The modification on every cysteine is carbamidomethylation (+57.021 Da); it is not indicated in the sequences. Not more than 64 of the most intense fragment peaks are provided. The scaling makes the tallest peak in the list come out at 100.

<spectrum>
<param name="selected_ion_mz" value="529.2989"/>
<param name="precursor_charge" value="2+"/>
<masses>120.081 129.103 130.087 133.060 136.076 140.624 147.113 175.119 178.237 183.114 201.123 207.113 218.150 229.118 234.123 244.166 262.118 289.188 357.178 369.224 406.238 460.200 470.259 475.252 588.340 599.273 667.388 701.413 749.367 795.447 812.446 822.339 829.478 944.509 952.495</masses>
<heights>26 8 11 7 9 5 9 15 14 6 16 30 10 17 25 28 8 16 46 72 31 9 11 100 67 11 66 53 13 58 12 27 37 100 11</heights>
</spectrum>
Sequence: IDQLIGEAAK
Confidence: very strong
Close rivals: n/a
Mods: none
Chemical formula: C46H80N12O16
Monoisotopic mass: 1056.5815 Da
Precursor error: +1.6 ppm
Cleavages seen: 8 of 9
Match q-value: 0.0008
Fragment assignments: 147.11 y1, 218.15 y2, 289.19 y3, 475.25 y5, 588.34 y6, 701.41 y7, 829.48 y8, 944.51 y9, 229.12 b2, 357.18 b3, 470.26 b4, 129.10 y1-H2O, 130.09 y1-NH3, 812.45 y8-NH3, 406.24 y8-H2O^2+, 201.12 a2

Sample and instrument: The study's record names Spodoptera frugiperda and Trichoplusia ni. Protease used: trypsin. Fragment m/z values are singly charged equivalents where a charge could be assigned, and as recorded otherwise.